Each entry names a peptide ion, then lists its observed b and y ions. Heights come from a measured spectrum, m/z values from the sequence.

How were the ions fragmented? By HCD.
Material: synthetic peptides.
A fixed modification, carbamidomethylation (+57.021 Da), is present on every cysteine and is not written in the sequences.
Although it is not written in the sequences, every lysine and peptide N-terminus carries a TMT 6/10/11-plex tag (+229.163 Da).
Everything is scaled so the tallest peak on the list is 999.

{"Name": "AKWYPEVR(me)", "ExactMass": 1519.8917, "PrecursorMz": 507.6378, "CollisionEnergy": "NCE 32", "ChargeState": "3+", "peaks": [[189.135, 200, "y1"], [288.203, 679, "y2"], [301.207, 20, "b1"], [329.736, 60, "b2 2+"], [422.776, 90, "b3 2+"], [504.308, 390, "b4 2+"], [514.298, 110, "y4"], [552.834, 20, "b5 2+"], [610.853, 50, "y7 2+"], [617.355, 999, "b6 2+"], [666.889, 140, "b7 2+"], [677.362, 30, "y5"], [863.441, 30, "y6"], [1007.608, 10, "b4"]]}

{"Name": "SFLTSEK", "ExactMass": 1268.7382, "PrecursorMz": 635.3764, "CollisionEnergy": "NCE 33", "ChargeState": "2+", "peaks": [[317.202, 999, "b1"], [376.276, 969, "y1"], [464.271, 819, "b2"], [505.318, 260, "y2"], [577.355, 839, "b3"], [592.350, 669, "y3"], [678.402, 420, "b4"], [693.398, 919, "y4"], [765.434, 150, "b5"], [806.482, 380, "y5"], [894.477, 260, "b6"], [953.551, 330, "y6"]]}

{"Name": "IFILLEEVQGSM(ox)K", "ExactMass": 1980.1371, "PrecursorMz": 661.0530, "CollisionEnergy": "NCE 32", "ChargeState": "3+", "peaks": [[262.159, 70, "y2 2+"], [305.675, 60, "y3 2+"], [334.186, 20, "y4 2+"], [343.254, 50, "b1"], [376.276, 350, "y1"], [398.215, 140, "y5 2+"], [447.749, 30, "y6 2+"], [490.323, 120, "b2"], [523.311, 170, "y2"], [610.343, 210, "y3"], [667.365, 829, "y4"], [716.491, 999, "b4"], [795.423, 390, "y5"], [829.575, 589, "b5"], [894.492, 60, "y6"], [958.617, 410, "b6"], [1023.534, 30, "y7"], [1087.660, 629, "b7"], [1186.729, 120, "b8"]]}

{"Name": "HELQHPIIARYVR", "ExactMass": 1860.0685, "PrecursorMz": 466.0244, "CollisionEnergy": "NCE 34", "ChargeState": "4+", "peaks": [[175.119, 250, "y1"], [184.118, 30, "b1 2+"], [248.639, 80, "b2 2+"], [274.187, 20, "y2"], [305.182, 50, "b3 2+"], [329.875, 20, "y8 3+"], [332.698, 20, "y5 2+"], [367.229, 310, "b1"], [369.211, 30, "b4 2+"], [375.561, 10, "y9 3+"], [389.240, 110, "y6 2+"], [437.251, 60, "y3"], [437.740, 20, "b5 2+"], [445.782, 150, "y7 2+"], [494.309, 999, "y8 2+"], [496.272, 569, "b2"], [562.838, 110, "y9 2+"], [609.356, 330, "b3"], [626.867, 30, "y10 2+"], [664.389, 20, "y5"], [683.409, 20, "y11 2+"], [737.414, 300, "b4"], [747.931, 30, "y12 2+"], [777.473, 40, "y6"], [890.557, 20, "y7"], [987.610, 40, "y8"]]}